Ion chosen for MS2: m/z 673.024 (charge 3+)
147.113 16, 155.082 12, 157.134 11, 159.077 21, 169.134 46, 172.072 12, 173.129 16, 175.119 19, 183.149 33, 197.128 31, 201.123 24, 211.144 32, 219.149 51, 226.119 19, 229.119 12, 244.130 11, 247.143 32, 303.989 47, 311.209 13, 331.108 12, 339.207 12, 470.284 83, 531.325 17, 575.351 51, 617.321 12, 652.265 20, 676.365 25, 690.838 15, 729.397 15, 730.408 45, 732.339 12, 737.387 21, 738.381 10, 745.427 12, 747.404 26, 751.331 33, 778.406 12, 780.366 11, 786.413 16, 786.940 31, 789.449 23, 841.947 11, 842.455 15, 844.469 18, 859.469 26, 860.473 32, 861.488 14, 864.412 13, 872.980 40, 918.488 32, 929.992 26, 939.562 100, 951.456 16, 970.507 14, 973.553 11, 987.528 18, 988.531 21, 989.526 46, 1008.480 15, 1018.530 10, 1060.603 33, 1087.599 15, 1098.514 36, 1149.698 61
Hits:
1. ASNGDITQAVSLLTDERVK	99%
Mods: none
Molecular formula: C84H145N25O32
Intensity explained: 21%
Backbone bonds with an ion: 11 of 18
From protein: Ubiquitin carboxyl-terminal hydrolase 28 (USP28, A0A3Q1MAA7)
Protein's organism: Bos taurus
Precursor neutral mass: 2016.050 Da
Order not shown by the fragments: A1-S2, T7-V10, T14-D15, E16-V18
Assigned peaks: [(147.113, "y(1)"), (159.077, "b(2)"), (531.325, "y(4)"), (729.397, "y(6)-H2O"), (730.408, "y(13)++"), (747.404, "y(6)"), (786.940, "y(14)++"), (844.469, "y(15)++"), (860.473, "y(7)"), (872.980, "y(16)++"), (929.992, "y(17)++"), (973.553, "y(8)"), (1060.603, "y(9)")]

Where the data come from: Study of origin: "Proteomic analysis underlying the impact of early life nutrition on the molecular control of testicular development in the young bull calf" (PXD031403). Biological source: Bos taurus. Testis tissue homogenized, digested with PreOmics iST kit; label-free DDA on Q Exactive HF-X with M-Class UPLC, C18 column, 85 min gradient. Peptides were generated by digestion with trypsin. The fragmentation method was HCD.